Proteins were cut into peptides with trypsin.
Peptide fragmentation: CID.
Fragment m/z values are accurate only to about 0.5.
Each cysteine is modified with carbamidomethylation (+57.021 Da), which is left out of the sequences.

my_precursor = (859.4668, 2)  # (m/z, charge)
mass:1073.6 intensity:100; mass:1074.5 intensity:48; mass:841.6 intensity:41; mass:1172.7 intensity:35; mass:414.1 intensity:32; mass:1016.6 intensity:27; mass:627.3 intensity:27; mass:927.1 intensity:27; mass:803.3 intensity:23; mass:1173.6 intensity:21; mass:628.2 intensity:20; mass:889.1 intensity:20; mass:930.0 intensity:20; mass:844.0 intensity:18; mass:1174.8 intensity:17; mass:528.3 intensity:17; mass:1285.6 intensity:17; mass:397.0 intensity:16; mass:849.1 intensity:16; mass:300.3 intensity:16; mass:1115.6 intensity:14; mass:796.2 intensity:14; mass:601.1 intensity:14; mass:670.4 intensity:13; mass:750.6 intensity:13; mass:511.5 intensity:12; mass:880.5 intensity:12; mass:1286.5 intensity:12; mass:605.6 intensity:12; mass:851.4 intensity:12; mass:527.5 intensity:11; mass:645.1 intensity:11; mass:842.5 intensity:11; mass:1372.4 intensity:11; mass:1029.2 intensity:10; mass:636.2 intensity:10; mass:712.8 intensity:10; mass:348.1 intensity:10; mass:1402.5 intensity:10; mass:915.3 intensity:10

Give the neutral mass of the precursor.
The expression (m/z − 1.00728) × 2 evaluates to 1716.919 Da.

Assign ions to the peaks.
300.3: y2
414.1: y3
527.5: y4
803.3: y6
1016.6: y8
1073.6: y9
1172.7: y10
1285.6: y11
915.3: b9
528.3: b5-18
627.3: b6-18
1074.5: y9 M+1
1286.5: y11 M+1

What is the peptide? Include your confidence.
TPFSLVGNVFELNFK[Label:13C(6)]
Confidence in the match: confident

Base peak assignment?
Peak m/z 1073.6 -> y9: the last 9 residues (GNVFELNFK), charge 1+.

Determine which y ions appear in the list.
y2, y3, y4, y6, y8, y9, y10 and y11.

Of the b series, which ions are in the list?
b9.